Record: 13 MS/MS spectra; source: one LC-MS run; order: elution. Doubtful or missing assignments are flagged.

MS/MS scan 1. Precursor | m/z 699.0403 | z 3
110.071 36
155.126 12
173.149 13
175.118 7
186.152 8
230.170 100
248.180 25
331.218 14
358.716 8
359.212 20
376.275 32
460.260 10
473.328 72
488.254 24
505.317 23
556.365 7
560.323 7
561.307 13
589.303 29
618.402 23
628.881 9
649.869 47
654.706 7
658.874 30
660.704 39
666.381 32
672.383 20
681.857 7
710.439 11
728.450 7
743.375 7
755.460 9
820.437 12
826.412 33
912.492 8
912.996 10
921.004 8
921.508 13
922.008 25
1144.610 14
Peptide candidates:
#1 (tmt)-ESRRSLTNS(ph)HLEK(tmt) - tentative
#2 (tmt)-ESRRS(ph)LTNSHLEK(tmt) - speculative
#3 (tmt)-ES(ph)RRSLTNSHLEK(tmt) - speculative
#4 (tmt)-ESRRSLT(ph)NSHLEK(tmt) - speculative
Same sequence; the site is what is uncertain.
Matched peaks for the leading candidate: imm(H) 110.071 | tag ion 230.170 | a1 331.218 | b1 359.212 | y1 376.275 | y2 505.317 | y3 618.402 | p-98^3 666.381 | y4 755.460

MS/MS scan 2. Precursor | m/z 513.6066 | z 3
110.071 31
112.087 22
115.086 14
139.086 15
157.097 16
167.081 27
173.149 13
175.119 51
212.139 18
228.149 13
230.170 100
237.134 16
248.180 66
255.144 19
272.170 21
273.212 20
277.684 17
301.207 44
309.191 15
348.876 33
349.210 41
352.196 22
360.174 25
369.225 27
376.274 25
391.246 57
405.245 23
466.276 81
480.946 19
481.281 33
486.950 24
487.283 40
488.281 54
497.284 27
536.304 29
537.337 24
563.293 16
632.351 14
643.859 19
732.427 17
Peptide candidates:
#1 (tmt)-APRPSAPS(ph)PPPR - firm
Chemical formula: C62[13C]4H109N19[15N]O20P
Bonds covered: 7 of 11
Matched peaks: imm(R-17) 112.087 | y1 175.119 | tag ion 230.170 | y2-17 255.144 | y2 272.170 | a1 273.212 | b3^2 277.684 | b1 301.207 | y3-17 352.196 | y3 369.225 | b6^2 405.245 | y4 466.276 | p-98^3 480.946 | p-98^3 M+1 481.281 | b8-98^2 488.281 | b3-17 537.337 | y6-98 632.351

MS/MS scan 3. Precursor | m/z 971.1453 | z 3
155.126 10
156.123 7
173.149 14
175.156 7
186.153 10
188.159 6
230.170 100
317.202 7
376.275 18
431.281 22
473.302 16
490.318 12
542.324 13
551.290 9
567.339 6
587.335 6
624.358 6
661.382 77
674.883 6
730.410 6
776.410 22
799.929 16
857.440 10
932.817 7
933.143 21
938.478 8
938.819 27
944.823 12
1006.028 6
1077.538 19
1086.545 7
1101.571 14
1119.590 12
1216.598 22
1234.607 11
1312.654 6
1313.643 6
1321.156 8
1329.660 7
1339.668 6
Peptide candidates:
#1 (tmt)-SRS(ph)TTELDDYSTNK(tmt)NGNNK(tmt) - tentative
#2 (tmt)-SRST(ph)TELDDYSTNK(tmt)NGNNK(tmt) - speculative
#3 (tmt)-SRSTT(ph)ELDDYSTNK(tmt)NGNNK(tmt) - speculative
#4 (tmt)-SRSTTELDDYS(ph)TNK(tmt)NGNNK(tmt) - speculative
Same sequence; the site is what is uncertain.
Matched peaks for the leading candidate: tag ion 230.170 | b1 317.202 | y1 376.275 | b2 473.302 | y2 490.318 | b3-98 542.324 | b8-98^2 551.290 | y3-17 587.335 | y4 661.382 | y15-17^2 1077.538 | b8-98 1101.571 | b9-98 1216.598

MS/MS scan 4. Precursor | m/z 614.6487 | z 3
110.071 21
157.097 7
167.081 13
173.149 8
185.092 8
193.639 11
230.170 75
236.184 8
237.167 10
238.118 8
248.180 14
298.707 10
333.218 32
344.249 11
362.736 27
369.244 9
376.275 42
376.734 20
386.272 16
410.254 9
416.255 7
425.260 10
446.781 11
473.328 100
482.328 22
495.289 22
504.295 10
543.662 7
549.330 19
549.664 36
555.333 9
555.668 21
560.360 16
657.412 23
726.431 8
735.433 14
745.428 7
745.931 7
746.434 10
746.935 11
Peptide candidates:
#1 (tmt)-RLPS(ph)SPAS(ph)PSPK(tmt) - fair
#2 (tmt)-RLPSS(ph)PAS(ph)PSPK(tmt) - speculative
Same sequence; the site is what is uncertain.
Matched peaks for the leading candidate: internal-SP-28 157.097 | internal-SP-18 167.081 | internal-SP 185.092 | b1^2 193.639 | tag ion 230.170 | y2^2 237.167 | b3^2 298.707 | b4-98^2 333.218 | y1 376.275 | b5-98^2 376.734 | b1 386.272 | b6-98^2 425.260 | y2 473.328 | b2-17 482.328 | y3 560.360 | y4 657.412 | y5-98 726.431

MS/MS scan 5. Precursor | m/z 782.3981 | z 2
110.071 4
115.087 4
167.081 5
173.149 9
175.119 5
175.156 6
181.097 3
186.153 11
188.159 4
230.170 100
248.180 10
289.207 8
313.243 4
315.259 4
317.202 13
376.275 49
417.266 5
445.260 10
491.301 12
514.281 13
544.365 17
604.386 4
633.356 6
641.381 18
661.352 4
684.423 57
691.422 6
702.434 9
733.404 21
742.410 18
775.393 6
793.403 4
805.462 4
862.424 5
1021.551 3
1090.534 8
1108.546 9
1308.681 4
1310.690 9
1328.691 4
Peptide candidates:
#1 (tmt)-SQS(ph)FNSIDK(tmt) - firm
Chemical formula: C59[13C]8H109N14[15N]2O24P
Bonds covered: 7 of 8
Matched peaks: tag ion 230.170 | a1 289.207 | b1 317.202 | y1 376.275 | a2 417.266 | b2 445.260 | y2 491.301 | b3-98 514.281 | y3 604.386 | b4-98 661.352 | y4 691.422 | p-98^2 733.404 | b5-98 775.393 | y5 805.462 | b6-98 862.424 | y7-98 1021.551 | b8-98 1090.534

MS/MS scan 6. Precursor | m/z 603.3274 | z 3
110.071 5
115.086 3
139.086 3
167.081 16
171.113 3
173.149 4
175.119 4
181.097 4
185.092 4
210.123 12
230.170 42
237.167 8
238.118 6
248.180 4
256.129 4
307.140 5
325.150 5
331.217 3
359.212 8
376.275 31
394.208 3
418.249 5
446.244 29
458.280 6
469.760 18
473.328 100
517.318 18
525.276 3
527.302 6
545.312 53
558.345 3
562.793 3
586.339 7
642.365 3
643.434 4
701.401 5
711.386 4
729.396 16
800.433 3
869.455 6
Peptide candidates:
#1 (tmt)-ESVPSAS(ph)PTGIPK(tmt) - good
#2 (tmt)-ESVPSASPT(ph)GIPK(tmt) - speculative
Same sequence; the site is what is uncertain.
Chemical formula: C71[13C]8H133N16[15N]2O27P
Bonds covered: 9 of 12
Matched peaks for the leading candidate: internal-PS-18 167.081 | internal-GI 171.113 | internal-PS 185.092 | tag ion 230.170 | y2^2 237.167 | internal-PSA-18 238.118 | internal-PSA 256.129 | a1 331.217 | b1 359.212 | y1 376.275 | a2 418.249 | b2 446.244 | y2 473.328 | a3 517.318 | b3-18 527.302 | b3 545.312 | b4 642.365 | y4 643.434 | a5 701.401 | b5-18 711.386 | b5 729.396 | b6 800.433 | b7-98 869.455

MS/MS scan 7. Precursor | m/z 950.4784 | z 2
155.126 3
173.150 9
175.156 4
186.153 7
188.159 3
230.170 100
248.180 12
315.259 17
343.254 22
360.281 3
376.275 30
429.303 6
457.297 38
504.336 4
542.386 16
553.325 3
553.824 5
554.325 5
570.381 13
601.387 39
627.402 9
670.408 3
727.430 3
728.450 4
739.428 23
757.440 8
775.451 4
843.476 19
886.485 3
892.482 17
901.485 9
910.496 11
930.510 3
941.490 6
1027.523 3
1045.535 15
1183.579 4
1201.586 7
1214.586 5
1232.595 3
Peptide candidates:
#1 (tmt)-LNLGTDSDSS(ph)PQK(tmt) - good
#2 (tmt)-LNLGTDSDS(ph)SPQK(tmt) - speculative
Same sequence; the site is what is uncertain.
Chemical formula: C71[13C]8H133N18[15N]2O31P
Bonds covered: 11 of 12
Matched peaks for the leading candidate: tag ion 230.170 | a1 315.259 | b1 343.254 | y1 376.275 | a2 429.303 | b2 457.297 | y2 504.336 | a3 542.386 | b3 570.381 | y3 601.387 | b4 627.402 | y4-98 670.408 | b5 728.450 | y5-98 757.440 | b6 843.476 | p-98^2 901.485 | b7 930.510 | b8-18 1027.523 | b8 1045.535 | b10-98 1201.586 | y10-98 1232.595

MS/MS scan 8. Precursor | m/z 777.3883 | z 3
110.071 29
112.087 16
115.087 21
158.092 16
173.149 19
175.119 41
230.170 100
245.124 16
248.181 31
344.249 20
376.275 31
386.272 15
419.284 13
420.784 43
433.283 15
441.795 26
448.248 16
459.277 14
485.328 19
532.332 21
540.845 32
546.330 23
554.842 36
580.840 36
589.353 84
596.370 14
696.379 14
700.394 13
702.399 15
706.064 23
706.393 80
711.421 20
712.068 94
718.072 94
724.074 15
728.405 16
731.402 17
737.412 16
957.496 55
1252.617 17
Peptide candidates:
#1 (tmt)-RLGGLRPES(ph)PESLT(ph)SVSR - tentative
#2 (tmt)-RLGGLRPES(ph)PES(ph)LTSVSR - speculative
#3 (tmt)-RLGGLRPES(ph)PESLTS(ph)VSR - speculative
Same sequence; the site is what is uncertain.
Matched peaks for the leading candidate: imm(R-17) 112.087 | y1-17 158.092 | y1 175.119 | tag ion 230.170 | y2-17 245.124 | b1 386.272 | b6-17^2 433.283 | b6^2 441.795 | y4 448.248 | b8-17^2 546.330 | b8^2 554.842 | b9-98^2 589.353 | b4-17 596.370 | b11-98^2 702.399 | y7-98 731.402 | y9-98 957.496

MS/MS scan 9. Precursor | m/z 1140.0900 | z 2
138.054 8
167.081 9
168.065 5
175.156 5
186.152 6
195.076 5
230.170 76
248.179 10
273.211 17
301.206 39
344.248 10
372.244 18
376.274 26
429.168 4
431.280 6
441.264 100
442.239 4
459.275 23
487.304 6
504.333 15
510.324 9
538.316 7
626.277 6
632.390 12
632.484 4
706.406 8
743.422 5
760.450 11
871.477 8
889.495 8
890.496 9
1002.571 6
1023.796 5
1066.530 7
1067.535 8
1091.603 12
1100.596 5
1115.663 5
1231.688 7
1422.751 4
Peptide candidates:
#1 (tmt)-AAS(ph)PPASASDLIEQQQK(tmt) - fair
#2 (tmt)-AASPPAS(ph)ASDLIEQQQK(tmt) - speculative
#3 (tmt)-AASPPASAS(ph)DLIEQQQK(tmt) - speculative
Same sequence; the site is what is uncertain.
Matched peaks for the leading candidate: tag ion 230.170 | a1 273.211 | b1 301.206 | a2 344.248 | b2 372.244 | y1 376.274 | b3-98 441.264 | y2-17 487.304 | y2 504.333 | b4-98 538.316 | y3 632.390 | b6-98 706.406 | y4-17 743.422 | y4 760.450 | y5-18 871.477 | y5 889.495 | y5 M+1 890.496 | y6 1002.571 | b10-98 1066.530 | b10-98 M+1 1067.535 | y7 1115.663

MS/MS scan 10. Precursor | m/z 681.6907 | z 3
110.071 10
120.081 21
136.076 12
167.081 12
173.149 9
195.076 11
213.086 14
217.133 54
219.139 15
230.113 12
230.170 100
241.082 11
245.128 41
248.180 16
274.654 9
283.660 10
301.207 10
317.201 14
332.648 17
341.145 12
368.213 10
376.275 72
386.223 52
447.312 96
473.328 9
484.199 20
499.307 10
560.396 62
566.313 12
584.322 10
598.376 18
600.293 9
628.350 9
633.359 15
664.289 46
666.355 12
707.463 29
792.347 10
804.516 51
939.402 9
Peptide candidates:
#1 (tmt)-SS(ph)PTQETQAPFIAK(tmt) - firm
Chemical formula: C82[13C]8H146N19[15N]2O30P
Bonds covered: 8 of 13
Matched peaks: imm(F) 120.081 | internal-PF-28 217.133 | internal-TQ 230.113 | tag ion 230.170 | internal-PF 245.128 | b1 317.201 | y1 376.275 | b2-98 386.223 | y2 447.312 | b2 484.199 | y3 560.396 | b4-98 584.322 | b4-18 664.289 | y4 707.463 | b5-18 792.347 | y5 804.516 | b6 939.402

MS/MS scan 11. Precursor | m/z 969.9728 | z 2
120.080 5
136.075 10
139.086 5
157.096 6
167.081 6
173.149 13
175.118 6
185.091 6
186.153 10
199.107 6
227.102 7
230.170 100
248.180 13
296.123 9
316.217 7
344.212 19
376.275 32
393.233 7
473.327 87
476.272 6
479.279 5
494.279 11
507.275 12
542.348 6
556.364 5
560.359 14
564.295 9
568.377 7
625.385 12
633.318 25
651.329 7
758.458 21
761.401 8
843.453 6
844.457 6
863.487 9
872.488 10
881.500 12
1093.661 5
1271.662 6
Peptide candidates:
#1 (tmt)-NYGS(ph)PLISGST(ph)PK(tmt) - tentative
#2 (tmt)-NYGSPLIS(ph)GST(ph)PK(tmt) - speculative
#3 (tmt)-NYGSPLISGS(ph)T(ph)PK(tmt) - speculative
Same sequence; the site is what is uncertain.
Matched peaks for the leading candidate: imm(Y) 136.075 | tag ion 230.170 | a1 316.217 | b1 344.212 | y1 376.275 | y2 473.327 | a2 479.279 | b2 507.275 | y3-98 556.364 | b3 564.295 | b4-98 633.318 | b6-98 843.453 | b6-98 M+1 844.457

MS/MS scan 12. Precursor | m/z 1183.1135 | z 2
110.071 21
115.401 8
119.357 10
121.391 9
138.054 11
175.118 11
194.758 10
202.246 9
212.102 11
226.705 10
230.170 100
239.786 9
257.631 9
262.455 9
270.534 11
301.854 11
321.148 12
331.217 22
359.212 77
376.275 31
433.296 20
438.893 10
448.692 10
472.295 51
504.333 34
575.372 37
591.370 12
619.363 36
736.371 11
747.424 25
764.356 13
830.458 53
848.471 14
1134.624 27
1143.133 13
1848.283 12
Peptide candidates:
#1 (tmt)-ELFQTPGHT(ph)EELVAAGK(tmt) - good
#2 (tmt)-ELFQT(ph)PGHTEELVAAGK(tmt) - speculative
Same sequence; the site is what is uncertain.
Chemical formula: C97[13C]8H168N23[15N]2O34P
Bonds covered: 9 of 16
Matched peaks for the leading candidate: imm(H) 110.071 | tag ion 230.170 | a1 331.217 | b1 359.212 | y1 376.275 | y2 433.296 | b2 472.295 | y3 504.333 | y4 575.372 | a3 591.370 | b3 619.363 | b4 747.424 | b5-18 830.458 | b5 848.471

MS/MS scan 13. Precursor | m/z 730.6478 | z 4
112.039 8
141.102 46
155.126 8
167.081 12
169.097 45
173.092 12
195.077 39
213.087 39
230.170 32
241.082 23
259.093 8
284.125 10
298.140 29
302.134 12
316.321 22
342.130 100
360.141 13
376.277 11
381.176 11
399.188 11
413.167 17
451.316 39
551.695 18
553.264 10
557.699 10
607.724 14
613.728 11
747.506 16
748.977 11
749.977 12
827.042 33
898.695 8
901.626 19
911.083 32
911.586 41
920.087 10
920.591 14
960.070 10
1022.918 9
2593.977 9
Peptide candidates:
#1 (ac)-SETAPAETATPAPVEK(tmt)S(ph)PAK(tmt)K(tmt) - good
Chemical formula: C117[13C]12H215N27[15N]3O43P
Bonds covered: 5 of 20
Matched peaks: tag ion 230.170 | b2-18 241.082 | b2 259.093 | internal-ETA-18 284.125 | internal-PAE 298.140 | internal-ETA 302.134 | b3-18 342.130 | b3 360.141 | y1 376.277 | internal-ETAP 399.188 | b4-18 413.167 | y4^2 451.316 | y9-98^2 827.042 | y4 901.626 | y11-98^2 911.083 | y11-98^2 M+1 911.586 | y11^2 960.070

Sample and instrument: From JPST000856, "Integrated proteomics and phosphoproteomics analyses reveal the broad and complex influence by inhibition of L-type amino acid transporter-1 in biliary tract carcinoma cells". Organism: Homo sapiens. Conditions of this sample: strain: HuCCT1; material: biliary tract cancer cells; extract: IMAC phosphopeptide enrichment. Digestion enzyme: trypsin. Instrument: Q Exactive.